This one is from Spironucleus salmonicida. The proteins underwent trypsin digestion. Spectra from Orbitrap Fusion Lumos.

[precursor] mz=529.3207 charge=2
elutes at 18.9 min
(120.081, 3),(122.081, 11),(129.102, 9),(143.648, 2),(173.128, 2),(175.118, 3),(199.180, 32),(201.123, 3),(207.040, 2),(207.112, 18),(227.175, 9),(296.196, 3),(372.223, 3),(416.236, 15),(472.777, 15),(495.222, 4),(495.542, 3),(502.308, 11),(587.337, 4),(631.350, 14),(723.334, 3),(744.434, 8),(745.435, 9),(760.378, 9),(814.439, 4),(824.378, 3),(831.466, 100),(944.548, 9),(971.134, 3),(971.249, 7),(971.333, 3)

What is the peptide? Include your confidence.
IISLEQAKR, 99%

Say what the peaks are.
173.128 (int. IS-28) | 175.118 (y1) | 199.180 (a2) | 201.123 (int. IS) | 227.175 (b2) | 296.196 (b3-18) | 416.236 (y7^2+) | 472.777 (y8^2+) | 502.308 (y4) | 631.350 (y5) | 744.434 (y6) | 814.439 (y7-17) | 831.466 (y7) | 944.548 (y8)

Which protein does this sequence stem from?
Uncharacterized protein (SS50377_16650, V6LH23), residues 225 to 233.

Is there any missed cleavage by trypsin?
1 in total, after K8.

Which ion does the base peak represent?
At m/z 831.466: y7, corresponding to the last 7 residues (SLEQAKR), charge 1+.

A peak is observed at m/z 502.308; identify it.
What appears at m/z 502.308 is y4, namely the last 4 residues (QAKR), charge 1+.